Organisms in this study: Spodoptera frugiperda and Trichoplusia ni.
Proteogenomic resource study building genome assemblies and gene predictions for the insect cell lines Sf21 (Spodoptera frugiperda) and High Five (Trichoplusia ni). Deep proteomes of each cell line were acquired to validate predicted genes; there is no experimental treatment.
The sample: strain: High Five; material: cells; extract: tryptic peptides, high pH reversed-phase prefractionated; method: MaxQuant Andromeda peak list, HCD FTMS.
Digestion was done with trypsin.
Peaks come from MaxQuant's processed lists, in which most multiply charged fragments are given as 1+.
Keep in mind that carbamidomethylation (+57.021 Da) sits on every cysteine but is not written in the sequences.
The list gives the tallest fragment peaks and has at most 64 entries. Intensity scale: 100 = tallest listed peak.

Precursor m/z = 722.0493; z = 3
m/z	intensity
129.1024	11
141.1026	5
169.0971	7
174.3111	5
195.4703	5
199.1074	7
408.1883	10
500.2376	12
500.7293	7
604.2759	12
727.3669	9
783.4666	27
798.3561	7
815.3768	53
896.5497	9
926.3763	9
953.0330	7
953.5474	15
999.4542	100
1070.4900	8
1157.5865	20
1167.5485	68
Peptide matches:
* TTKPIEIITPAPSPNPCEAK (fairly confident)
PTMs: only the fixed ones; Chemical formula: C95H158N24O31S; Calculated mass: 2163.1246 Da; Precursor error: +0.7 ppm; Bond coverage: 7 of 19; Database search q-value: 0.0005; Protein's organism: Trichoplusia ni; Neutral mass: 2163.126 Da; Specificity: one end was not made by the enzyme; Residues whose order the peaks leave open: T1-I7, P12-S13, P14-N15, P16-K20
Explained peaks:
999.4542	y9
1167.5485	y11
815.3768	y7
783.4666	b7
604.2759	y5
500.2376	y9^2+
129.1024	y1-18
408.1883	y7^2+
896.5497	b8
1070.4900	y10
169.0971	int PA
199.1074	int TP
798.3561	y7-17
141.1026	int PA-28